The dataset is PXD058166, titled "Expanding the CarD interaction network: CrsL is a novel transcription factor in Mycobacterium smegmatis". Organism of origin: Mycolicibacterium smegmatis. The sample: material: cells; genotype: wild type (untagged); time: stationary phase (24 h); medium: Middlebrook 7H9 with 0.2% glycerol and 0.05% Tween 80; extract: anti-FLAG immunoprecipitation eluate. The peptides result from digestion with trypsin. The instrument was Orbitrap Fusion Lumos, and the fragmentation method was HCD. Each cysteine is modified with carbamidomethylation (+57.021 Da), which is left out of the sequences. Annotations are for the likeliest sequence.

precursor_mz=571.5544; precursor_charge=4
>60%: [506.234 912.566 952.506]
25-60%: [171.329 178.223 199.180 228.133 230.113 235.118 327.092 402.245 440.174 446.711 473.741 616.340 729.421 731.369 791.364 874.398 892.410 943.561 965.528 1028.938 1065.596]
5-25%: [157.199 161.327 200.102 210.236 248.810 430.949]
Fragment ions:
952.506	y8
1065.596	y9 +I
506.234	b4
791.364	b7 +LGD
892.410	b8 +T
446.711	b8^2+
874.398	b8-18
Rank 1: RGEYLGDTVQVIPHITDEIK (high, 90%)
Modifications: none; Chemical formula: C101H163N27O33; Precursor mass error: -0.9 ppm; Matched intensity: 30%; Backbone bonds with an ion: 5 of 19; Organism: Mycolicibacterium smegmatis; Order not shown by the fragments: R1-Y4, L5-D7, V9-V11, P13-K20